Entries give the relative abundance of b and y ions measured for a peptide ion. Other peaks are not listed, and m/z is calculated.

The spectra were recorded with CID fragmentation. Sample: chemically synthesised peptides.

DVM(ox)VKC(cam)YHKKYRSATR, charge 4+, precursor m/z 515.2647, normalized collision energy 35
	566.307 (100) <y13+++>
	505.299 (71) <y8++>
	735.375 (61) <y11++>
	441.251 (46) <y7++>
	573.828 (37) <y9++>
	490.241 (28) <b11+++>
	490.586 (28) <y11+++>
	589.278 (23) <b9++>
	589.301 (23) <b5>
	362.138 (22) <b3>
	655.360 (20) <y10++>
	215.103 (18) <b2>
	382.888 (17) <y9+++>
	799.423 (16) <y12++>
	437.242 (11) <y10+++>
	434.236 (10) <y4>
	377.204 (10) <y6++>
	648.342 (6) <y15+++>
	542.274 (5) <b12+++>
	571.285 (5) <b13+++>
	461.206 (5) <b4>
	590.337 (5) <y5>
	912.395 (4) <b7>
	456.701 (3) <b7++>
	653.326 (3) <b10++>
	749.332 (3) <b6>
	525.231 (3) <b8++>
	175.119 (3) <y1>
	435.886 (2) <b10+++>
	347.204 (2) <y3>
	337.202 (2) <y8+++>
	848.957 (2) <y13++>
	375.170 (2) <b6++>
	1049.454 (1) <b8>
	753.400 (1) <y6>
	276.167 (1) <y2>
	350.490 (1) <b8+++>
	881.495 (1) <y7>
	197.450 (1) <y5+++>
	294.503 (1) <y7+++>
	393.188 (1) <b9+++>
	856.424 (1) <b13++>
	174.106 (1) <y3++>
	942.466 (1) <b15++>

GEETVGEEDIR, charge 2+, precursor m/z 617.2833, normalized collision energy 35
	718.337 (100) <y6>
	516.230 (23) <b5>
	817.405 (14) <y7>
	918.453 (10) <y8>
	532.273 (9) <y4>
	288.203 (9) <y2>
	661.315 (8) <y5>
	524.251 (7) <y9++>
	946.364 (6) <b9>
	417.162 (5) <b4>
	702.294 (4) <b7>
	573.251 (4) <b6>
	316.114 (3) <b3>
	403.230 (3) <y3>
	1059.448 (3) <b10>
	1047.495 (3) <y9>
	831.337 (2) <b8>
	187.071 (2) <b2>
	409.206 (1) <y7++>
	588.773 (1) <y10++>
	175.119 (1) <y1>
	459.730 (1) <y8++>
	331.161 (1) <y5++>
	359.672 (1) <y6++>

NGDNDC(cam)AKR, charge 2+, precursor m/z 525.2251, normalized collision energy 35
	468.204 (100) <y8++>
	516.168 (98) <b5>
	382.179 (76) <y6++>
	534.282 (56) <y4>
	763.352 (48) <y6>
	439.693 (45) <y7++>
	649.309 (26) <y5>
	175.119 (23) <y1>
	374.251 (15) <y3>
	287.099 (13) <b3>
	878.378 (12) <y7>
	172.072 (10) <b2>
	875.331 (9) <b8>
	303.214 (9) <y2>
	747.236 (7) <b7>
	401.142 (6) <b4>
	267.644 (4) <y4++>
	935.400 (3) <y8>
	676.199 (2) <b6>
	438.169 (2) <b8++>
	325.158 (2) <y5++>

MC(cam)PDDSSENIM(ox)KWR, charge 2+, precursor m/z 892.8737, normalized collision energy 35
	747.338 (100) <y12++>
	1493.669 (24) <y12>
	1166.562 (21) <y9>
	863.456 (12) <y6>
	827.353 (11) <y13++>
	641.298 (10) <y10++>
	1281.589 (8) <y10>
	619.185 (7) <b5>
	636.329 (7) <y4>
	292.078 (7) <b2>
	361.198 (6) <y2>
	489.293 (6) <y3>
	1079.530 (5) <y8>
	992.498 (5) <y7>
	1149.419 (4) <b10>
	706.217 (4) <b6>
	583.785 (4) <y9++>
	749.413 (3) <y5>
	504.158 (2) <b4>
	1610.628 (2) <b13>
	1396.616 (2) <y11>
	922.292 (2) <b8>
	1424.549 (1) <b12>
	793.249 (1) <b7>
	698.812 (1) <y11++>
	540.269 (1) <y8++>
	1036.335 (1) <b9>
	1296.454 (1) <b11>
	389.131 (1) <b3>
	805.818 (1) <b13++>

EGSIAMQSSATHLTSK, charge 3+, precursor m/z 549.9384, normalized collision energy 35
	631.314 (100) <y12++>
	595.795 (97) <y11++>
	530.275 (32) <y10++>
	466.246 (8) <y9++>
	422.730 (4) <y8++>
	731.372 (4) <y14++>
	717.324 (3) <b7>
	379.214 (3) <y7++>
	687.856 (3) <y13++>
	686.383 (2) <y6>
	187.071 (1) <b2>
	844.452 (1) <y8>
	234.145 (1) <y2>
	458.225 (1) <b5>
	343.695 (1) <y6++>
	387.187 (1) <b4>
	707.835 (1) <b14++>
	585.336 (1) <y5>
	657.311 (1) <b13++>
	759.883 (1) <y15++>
	751.351 (1) <b15++>
	293.171 (1) <y5++>
	931.484 (1) <y9>
	600.769 (1) <b12++>
	274.103 (1) <b3>
	589.265 (1) <b6>
	335.193 (1) <y3>
	757.420 (1) <y7>
	448.277 (1) <y4>
	891.388 (1) <b9>
	168.100 (1) <y3++>

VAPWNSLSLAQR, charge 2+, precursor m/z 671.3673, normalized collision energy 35
	586.315 (100) <y10++>
	574.331 (3) <y5>
	888.490 (3) <y8>
	621.833 (3) <y11++>
	774.447 (3) <y7>
	1171.622 (2) <y10>
	374.215 (2) <y3>
	687.415 (2) <y6>
	487.299 (1) <y4>
	768.404 (1) <b7>
	968.520 (1) <b9>
	568.288 (1) <b5>
	1074.569 (1) <y9>
	303.178 (1) <y2>
	1167.616 (1) <b11>
	1039.557 (1) <b10>
	855.436 (1) <b8>
	655.320 (1) <b6>
	454.245 (1) <b4>
	537.788 (1) <y9++>
	268.166 (1) <b3>
	1242.659 (1) <y11>
	444.749 (1) <y8++>
	344.211 (1) <y6++>

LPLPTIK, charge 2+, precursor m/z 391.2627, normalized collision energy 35
	334.721 (100) <y6++>
	668.434 (27) <y6>
	571.381 (25) <y5>
	458.297 (12) <y4>
	211.144 (10) <b2>
	286.194 (4) <y5++>
	324.228 (4) <b3>
	635.413 (2) <b6>
	147.113 (1) <y1>
	522.329 (1) <b5>
	361.245 (1) <y3>
	260.197 (1) <y2>
	421.281 (1) <b4>
	229.652 (1) <y4++>

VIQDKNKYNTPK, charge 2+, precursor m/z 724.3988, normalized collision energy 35
	992.552 (100) <y8>
	1204.632 (86) <b10>
	864.457 (78) <y7>
	244.166 (70) <y2>
	674.865 (69) <y11++>
	618.323 (63) <y10++>
	622.320 (55) <y5>
	1107.579 (47) <y9>
	750.414 (40) <y6>
	496.780 (31) <y8++>
	1103.584 (31) <b9>
	456.245 (29) <b4>
	698.383 (25) <b6>
	1235.638 (23) <y10>
	584.340 (21) <b5>
	651.346 (19) <b11++>
	989.541 (17) <b8>
	459.256 (17) <y4>
	602.820 (13) <b10++>
	345.213 (12) <y3>
	341.218 (11) <b3>
	826.478 (11) <b7>
	554.293 (10) <y9++>
	213.160 (4) <b2>
	432.732 (2) <y7++>

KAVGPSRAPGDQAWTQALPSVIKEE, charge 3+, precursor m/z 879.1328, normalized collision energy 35
	917.982 (100) <b18++>
	1116.100 (59) <b22++>
	801.435 (57) <y7>
	1059.558 (32) <b21++>
	861.440 (29) <b17++>
	1254.148 (22) <y24++>
	518.282 (20) <y4>
	518.780 (20) <b11++>
	1218.630 (19) <y23++>
	1169.095 (18) <y22++>
	711.368 (17) <b14++>
	761.892 (14) <b15++>
	1180.148 (13) <b23++>
	914.519 (12) <y8>
	1214.663 (11) <y11>
	405.198 (11) <y3>
	825.921 (10) <b16++>
	1140.585 (9) <y21++>
	618.328 (9) <b13++>
	985.556 (9) <y9>
	1036.553 (8) <b11>
	767.452 (7) <b8>
	1599.838 (5) <y14>
	1113.615 (5) <y10>
	1235.649 (4) <b13>
	1010.024 (4) <b20++>
	934.973 (4) <y17++>
	582.810 (4) <b12++>
	966.508 (4) <b19++>
	1400.742 (3) <y12>
	1244.669 (3) <b24++>
	864.505 (3) <b9>
	704.383 (3) <y6>
	700.875 (2) <y12++>
	696.415 (2) <b7>
	1164.612 (2) <b12>
	617.350 (2) <y5>
	1421.728 (2) <b14>
	1048.542 (1) <y19++>
	857.936 (1) <y15++>
	970.492 (1) <y18++>
	1471.779 (1) <y13>
	356.229 (1) <b4>
	299.208 (1) <b3>
	1834.956 (1) <b18>
	1522.776 (1) <b15>
	277.103 (1) <y2>
	557.311 (1) <y10++>
	401.221 (1) <y7++>
	607.835 (1) <y11++>
	886.447 (1) <y16++>
	736.393 (1) <y13++>
	461.267 (1) <b10++>
	384.230 (1) <b8++>
	1092.058 (1) <y20++>
	453.282 (1) <b5>
	540.314 (1) <b6>
	457.763 (1) <y8++>
	1721.872 (1) <b17>
	493.282 (1) <y9++>
	309.179 (1) <y5++>
	1868.939 (1) <y17>
	348.711 (1) <b7++>
	1771.886 (1) <y16>
	1650.835 (1) <b16>
	1714.865 (1) <y15>

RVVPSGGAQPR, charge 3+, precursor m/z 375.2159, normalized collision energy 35
	400.230 (100) <y3>
	355.245 (75) <b3>
	362.709 (73) <b8++>
	272.172 (60) <y2>
	293.159 (54) <y6++>
	426.738 (48) <b9++>
	264.648 (33) <y5++>
	327.190 (33) <b7++>
	539.330 (25) <b5>
	175.119 (24) <y1>
	471.267 (23) <y4>
	236.137 (21) <y4++>
	653.373 (20) <b7>
	385.201 (16) <y8++>
	200.619 (15) <y3++>
	596.352 (15) <b6>
	528.289 (13) <y5>
	475.264 (10) <b10++>
	298.679 (10) <b6++>
	270.169 (10) <b5++>
	484.270 (10) <y10++>
	226.653 (9) <b4++>
	434.735 (8) <y9++>
	336.675 (8) <y7++>
	585.310 (8) <y6>
	256.177 (8) <b2>
	452.298 (7) <b4>
	724.410 (3) <b8>
	672.342 (2) <y7>
	178.126 (1) <b3++>
	852.469 (1) <b9>
	769.395 (1) <y8>

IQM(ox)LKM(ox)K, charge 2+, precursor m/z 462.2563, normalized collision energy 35
	682.363 (100) <y5>
	242.150 (55) <b2>
	405.714 (51) <y6++>
	294.148 (33) <y2>
	389.185 (29) <b3>
	389.204 (29) <b6++>
	422.243 (28) <y3>
	535.327 (28) <y4>
	777.400 (27) <b6>
	502.269 (18) <b4>
	147.113 (16) <y1>
	630.364 (13) <b5>
	341.685 (11) <y5++>
	315.686 (10) <b5++>
	810.421 (6) <y6>
	268.167 (1) <y4++>